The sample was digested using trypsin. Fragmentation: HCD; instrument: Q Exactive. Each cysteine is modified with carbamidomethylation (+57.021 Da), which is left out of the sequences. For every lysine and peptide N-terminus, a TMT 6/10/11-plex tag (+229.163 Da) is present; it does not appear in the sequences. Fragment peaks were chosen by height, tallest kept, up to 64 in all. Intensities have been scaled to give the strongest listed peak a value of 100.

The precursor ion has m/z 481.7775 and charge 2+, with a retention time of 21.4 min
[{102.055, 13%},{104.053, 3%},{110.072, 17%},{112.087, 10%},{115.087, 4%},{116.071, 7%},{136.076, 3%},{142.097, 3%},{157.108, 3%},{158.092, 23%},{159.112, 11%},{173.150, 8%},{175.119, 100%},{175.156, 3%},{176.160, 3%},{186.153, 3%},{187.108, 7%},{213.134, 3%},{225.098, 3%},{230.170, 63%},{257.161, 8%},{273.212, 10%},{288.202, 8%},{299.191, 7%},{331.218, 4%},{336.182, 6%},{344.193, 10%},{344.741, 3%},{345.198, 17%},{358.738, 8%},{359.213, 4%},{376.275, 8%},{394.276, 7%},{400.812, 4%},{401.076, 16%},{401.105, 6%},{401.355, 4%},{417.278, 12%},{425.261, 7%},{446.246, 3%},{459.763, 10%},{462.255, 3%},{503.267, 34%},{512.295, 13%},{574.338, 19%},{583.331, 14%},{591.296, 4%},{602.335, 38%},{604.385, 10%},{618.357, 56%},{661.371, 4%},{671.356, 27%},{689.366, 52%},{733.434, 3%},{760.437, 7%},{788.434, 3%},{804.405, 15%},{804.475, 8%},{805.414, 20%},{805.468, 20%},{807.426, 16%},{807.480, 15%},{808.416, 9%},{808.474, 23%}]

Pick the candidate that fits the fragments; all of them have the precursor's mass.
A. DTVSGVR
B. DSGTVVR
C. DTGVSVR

C. How many b and y ions match? 6 for A, 5 for B and 8 for C.

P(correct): 0.95
Ion assignments:
112.087,immonium R-NH3
157.108,y1-H2O
158.092,y1-NH3
159.112,internal VS-CO
175.119,y1
187.108,internal VS
230.170,tag ion
257.161,y2-NH3
344.193,y3-NH3
345.198,b1
446.246,b2
503.267,b3
574.338,a4
602.335,b4
618.357,y6
661.371,a5
671.356,b5-H2O
689.366,b5
760.437,a6
788.434,b6